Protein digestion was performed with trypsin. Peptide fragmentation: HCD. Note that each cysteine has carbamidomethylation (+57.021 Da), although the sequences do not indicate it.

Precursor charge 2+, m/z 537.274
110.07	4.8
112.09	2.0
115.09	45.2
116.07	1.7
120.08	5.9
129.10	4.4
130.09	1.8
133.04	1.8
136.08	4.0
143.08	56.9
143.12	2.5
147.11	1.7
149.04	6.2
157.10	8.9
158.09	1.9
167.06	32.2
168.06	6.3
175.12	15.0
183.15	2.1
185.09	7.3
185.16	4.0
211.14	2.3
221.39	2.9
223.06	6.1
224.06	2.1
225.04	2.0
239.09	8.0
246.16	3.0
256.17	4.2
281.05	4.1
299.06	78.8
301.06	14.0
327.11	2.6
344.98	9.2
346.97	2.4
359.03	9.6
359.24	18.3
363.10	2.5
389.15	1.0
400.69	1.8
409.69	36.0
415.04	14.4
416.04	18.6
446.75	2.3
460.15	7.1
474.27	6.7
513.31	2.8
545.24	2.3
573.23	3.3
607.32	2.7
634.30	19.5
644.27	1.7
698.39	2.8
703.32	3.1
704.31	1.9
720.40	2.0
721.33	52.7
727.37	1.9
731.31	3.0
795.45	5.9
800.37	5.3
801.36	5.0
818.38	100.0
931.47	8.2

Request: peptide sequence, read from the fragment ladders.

Precursor at m/z 537.274 and 2+, hence neutral mass 1072.533 Da.

In the y series, reading runs from the C-terminus and begins at water plus a proton (19.018):
y1 175.12: +156.10 = R
y2 246.16: +71.04 = A
y3 359.24: +113.08 = L/I
y4 474.27: +115.03 = D
y5 634.30: +160.03 = C(+57.02)
y6 721.33: +87.03 = S
y7 818.38: +97.05 = P
y8 931.47: +113.09 = L/I
From the last y ion to the intact peptide (MH+): 142.07 = maybe A + A

b series, N-terminal end first, starting from the mass of a proton (1.007):
b(n) 143.08: +142.07 = maybe A + A
b(n) 256.17: +113.09 = L/I

From these steps alone: (142.07 Da)LPSCDLAR. Each L may be isoleucine.

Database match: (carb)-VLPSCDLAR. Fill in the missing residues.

- (carb)-V: calculated 142.074, observed 142.07
Calculated mass 1072.534 Da; observed 1072.533 Da.

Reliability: very high
Explained peaks:
m/z 112.09: immonium R-NH3
m/z 115.09: a1
m/z 133.04: immonium C(cam)
m/z 143.08: b1
m/z 157.10: internal PS-CO
m/z 158.09: y1-NH3
m/z 175.12: y1
m/z 183.15: internal LP-CO
m/z 185.09: internal PS
m/z 211.14: internal LP
m/z 246.16: y2
m/z 256.17: b2
m/z 359.24: y3
m/z 363.10: internal SCD
m/z 400.69: y7-H2O^2
m/z 409.69: y7^2
m/z 460.15: internal PSCD
m/z 474.27: y4
m/z 573.23: internal PSCDL
m/z 634.30: y5
m/z 644.27: internal PSCDLA
m/z 703.32: y6-H2O
m/z 721.33: y6
m/z 800.37: y7-H2O
m/z 801.36: y7-NH3
m/z 818.38: y7
m/z 931.47: y8